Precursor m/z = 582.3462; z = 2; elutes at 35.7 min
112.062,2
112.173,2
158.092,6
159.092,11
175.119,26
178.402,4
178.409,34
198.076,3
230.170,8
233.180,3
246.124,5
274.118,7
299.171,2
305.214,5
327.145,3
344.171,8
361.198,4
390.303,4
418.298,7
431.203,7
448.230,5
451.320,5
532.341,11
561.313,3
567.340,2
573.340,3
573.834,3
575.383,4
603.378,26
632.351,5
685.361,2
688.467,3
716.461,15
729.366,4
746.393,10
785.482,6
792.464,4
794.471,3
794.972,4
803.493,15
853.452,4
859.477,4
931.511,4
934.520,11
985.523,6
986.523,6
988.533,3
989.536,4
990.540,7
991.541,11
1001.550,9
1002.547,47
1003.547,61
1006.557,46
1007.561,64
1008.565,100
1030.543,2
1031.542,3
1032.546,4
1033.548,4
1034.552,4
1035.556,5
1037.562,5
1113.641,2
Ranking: {"[TMTpro]-LNLASWR": 0.55, "[TMTpro]-LNLSAWR": 0.20}
Measured neutral mass: 1162.678 Da
Explained peaks under the best match:
112.062,2 unassigned
112.173,2 unassigned
158.092,6 y1-NH3
159.092,11 immonium W
175.119,26 y1
178.402,4 unassigned
178.409,34 unassigned
198.076,3 unassigned
230.170,8 unassigned
233.180,3 unassigned
246.124,5 unassigned
274.118,7 unassigned
299.171,2 int NLA
305.214,5 cleaved tag
327.145,3 unassigned
344.171,8 y2-NH3
361.198,4 y2
390.303,4 a1
418.298,7 b1
431.203,7 y3-NH3
448.230,5 y3
451.320,5 unassigned
532.341,11 b2
561.313,3 unassigned
567.340,2 unassigned
573.340,3 p-H2O²⁺
573.834,3 p-NH3²⁺
575.383,4 unassigned
603.378,26 unassigned
632.351,5 y5
685.361,2 unassigned
688.467,3 a4
716.461,15 b4
729.366,4 y6-NH3
746.393,10 y6
785.482,6 b5-H2O
792.464,4 unassigned
794.471,3 unassigned
794.972,4 unassigned
803.493,15 b5
853.452,4 unassigned
859.477,4 unassigned
931.511,4 unassigned
934.520,11 unassigned
985.523,6 unassigned
986.523,6 unassigned
988.533,3 unassigned
989.536,4 unassigned
990.540,7 unassigned
991.541,11 unassigned
1001.550,9 unassigned
1002.547,47 unassigned
1003.547,61 unassigned
1006.557,46 unassigned
1007.561,64 unassigned
1008.565,100 unassigned
1030.543,2 unassigned
1031.542,3 unassigned
1032.546,4 unassigned
1033.548,4 unassigned
1034.552,4 unassigned
1035.556,5 unassigned
1037.562,5 unassigned
1113.641,2 unassigned

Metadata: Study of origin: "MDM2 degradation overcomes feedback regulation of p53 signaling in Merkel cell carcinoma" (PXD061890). The specimen is from Homo sapiens. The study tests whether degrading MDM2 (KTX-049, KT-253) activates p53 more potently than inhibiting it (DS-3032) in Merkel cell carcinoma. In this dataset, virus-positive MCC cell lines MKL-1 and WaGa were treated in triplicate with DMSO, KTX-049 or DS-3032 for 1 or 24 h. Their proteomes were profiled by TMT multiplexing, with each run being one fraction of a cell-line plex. Proteolysis was carried out with trypsin. Precursors were fragmented using HCD; instrument: Orbitrap Fusion Lumos.